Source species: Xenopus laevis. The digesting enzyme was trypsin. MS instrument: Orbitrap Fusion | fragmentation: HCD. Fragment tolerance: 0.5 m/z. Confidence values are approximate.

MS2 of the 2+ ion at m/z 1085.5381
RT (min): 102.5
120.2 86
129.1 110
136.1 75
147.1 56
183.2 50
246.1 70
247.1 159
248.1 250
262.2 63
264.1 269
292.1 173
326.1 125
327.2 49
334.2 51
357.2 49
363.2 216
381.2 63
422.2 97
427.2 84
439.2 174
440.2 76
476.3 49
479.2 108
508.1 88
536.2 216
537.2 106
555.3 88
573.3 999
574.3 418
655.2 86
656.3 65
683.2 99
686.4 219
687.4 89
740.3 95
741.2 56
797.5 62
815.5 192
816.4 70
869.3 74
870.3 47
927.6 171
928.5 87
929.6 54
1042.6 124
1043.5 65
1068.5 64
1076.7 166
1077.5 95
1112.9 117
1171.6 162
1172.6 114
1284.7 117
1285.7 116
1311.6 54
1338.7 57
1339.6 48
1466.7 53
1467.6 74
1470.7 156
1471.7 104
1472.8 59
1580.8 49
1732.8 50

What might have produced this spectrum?
QYFGGFGEIENIELPIDTK
ID confidence: 0.99

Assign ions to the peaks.
120.2: imm. F
129.1: y1-H2O
136.1: imm. Y
147.1: y1
248.1: y2
264.1: a2
292.1: b2
363.2: y3
422.2: b3-NH3
439.2: b3
476.3: y4
479.2: b4-NH3
536.2: b5-NH3
555.3: y5-H2O
573.3: y5
574.3: y5 13C
683.2: b6-NH3
686.4: y6
687.4: y6 13C
740.3: b7-NH3
741.2: b7-NH3 13C
797.5: y7-H2O
815.5: y7
816.4: y7 13C
869.3: b8-NH3
870.3: b8-NH3 13C
928.5: y8
929.6: y8 13C
1042.6: y9
1043.5: y9 13C
1076.7: precursor-H2O++
1171.6: y10
1172.6: y10 13C
1284.7: y11
1285.7: y11 13C
1338.7: b12-NH3
1339.6: b12-NH3 13C
1466.7: b13-H2O
1467.6: b13-NH3
1470.7: y13
1471.7: y13 13C
1580.8: b14-NH3

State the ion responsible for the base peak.
At m/z 573.3: y5, corresponding to the last 5 residues (PIDTK), charge 1+.

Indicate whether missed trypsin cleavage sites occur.
The peptide contains none.

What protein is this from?
Heterogeneous nuclear ribonucleoprotein D-like-A (hnrnpdl-a, Q7ZX83), residues 129 to 147.

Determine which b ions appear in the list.
b2 and b3.